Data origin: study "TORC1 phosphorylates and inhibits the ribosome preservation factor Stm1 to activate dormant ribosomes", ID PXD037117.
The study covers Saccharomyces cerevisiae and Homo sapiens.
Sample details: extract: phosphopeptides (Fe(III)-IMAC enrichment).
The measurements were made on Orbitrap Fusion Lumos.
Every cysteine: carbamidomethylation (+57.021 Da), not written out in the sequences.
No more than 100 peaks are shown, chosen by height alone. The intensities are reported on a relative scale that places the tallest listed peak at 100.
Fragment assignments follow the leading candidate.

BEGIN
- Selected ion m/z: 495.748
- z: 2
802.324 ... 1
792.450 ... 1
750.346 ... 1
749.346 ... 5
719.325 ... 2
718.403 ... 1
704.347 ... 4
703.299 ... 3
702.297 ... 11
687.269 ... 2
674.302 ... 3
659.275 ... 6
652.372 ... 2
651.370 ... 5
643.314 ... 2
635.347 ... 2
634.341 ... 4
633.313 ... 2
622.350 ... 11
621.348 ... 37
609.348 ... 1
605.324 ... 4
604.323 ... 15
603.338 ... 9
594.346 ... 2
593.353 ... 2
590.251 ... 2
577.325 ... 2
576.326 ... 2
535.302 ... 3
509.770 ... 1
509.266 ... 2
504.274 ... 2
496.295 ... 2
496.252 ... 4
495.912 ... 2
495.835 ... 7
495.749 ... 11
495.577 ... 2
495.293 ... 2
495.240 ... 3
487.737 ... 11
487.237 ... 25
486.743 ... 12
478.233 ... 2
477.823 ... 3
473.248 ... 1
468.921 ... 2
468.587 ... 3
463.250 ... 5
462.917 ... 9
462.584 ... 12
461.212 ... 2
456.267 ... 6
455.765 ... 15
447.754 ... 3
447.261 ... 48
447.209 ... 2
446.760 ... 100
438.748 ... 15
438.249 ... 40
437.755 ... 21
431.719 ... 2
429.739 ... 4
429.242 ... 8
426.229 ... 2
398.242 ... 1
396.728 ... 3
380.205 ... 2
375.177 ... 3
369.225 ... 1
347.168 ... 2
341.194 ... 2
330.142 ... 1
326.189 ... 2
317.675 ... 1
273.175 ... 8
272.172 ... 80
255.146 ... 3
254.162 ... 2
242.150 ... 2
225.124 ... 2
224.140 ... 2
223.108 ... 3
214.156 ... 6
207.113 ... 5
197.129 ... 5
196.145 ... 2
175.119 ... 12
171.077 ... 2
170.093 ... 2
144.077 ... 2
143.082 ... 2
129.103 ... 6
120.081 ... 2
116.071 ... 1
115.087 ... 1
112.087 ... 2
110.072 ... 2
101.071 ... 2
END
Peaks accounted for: 101.071 (a1), 112.087 (immonium R-NH3), 175.119 (y1), 214.156 (a2), 224.140 (b2-H2O), 225.124 (b2-NH3), 242.150 (b2), 254.162 (y2-H2O), 255.146 (y2-NH3), 272.172 (y2), 273.175 (y2 iso1), 326.189 (y6-H3PO4++), 341.194 (y3-H3PO4), 375.177 (y6++), 431.719 (y7++), 446.760 (parent-H3PO4++), 447.261 (parent-H3PO4++ iso1), 486.743 (parent-H2O++), 487.237 (parent-NH3++), 487.737 (parent-NH3++ iso1), 495.749 (parent++), 496.252 (parent++ iso1), 535.302 (b5-NH3), 594.346 (y5-H3PO4), 621.348 (b6-H3PO4), 622.350 (b6-H3PO4 iso1), 651.370 (y6-H3PO4), 652.372 (y6-H3PO4 iso1), 702.297 (b6-NH3), 703.299 (b6-NH3 iso1), 718.403 (b7-H3PO4), 719.325 (b6), 749.346 (y6), 750.346 (y6 iso1)
Likeliest peptide: QLGPRS(ph)PR [very high, 99%]
Intensity explained: 59%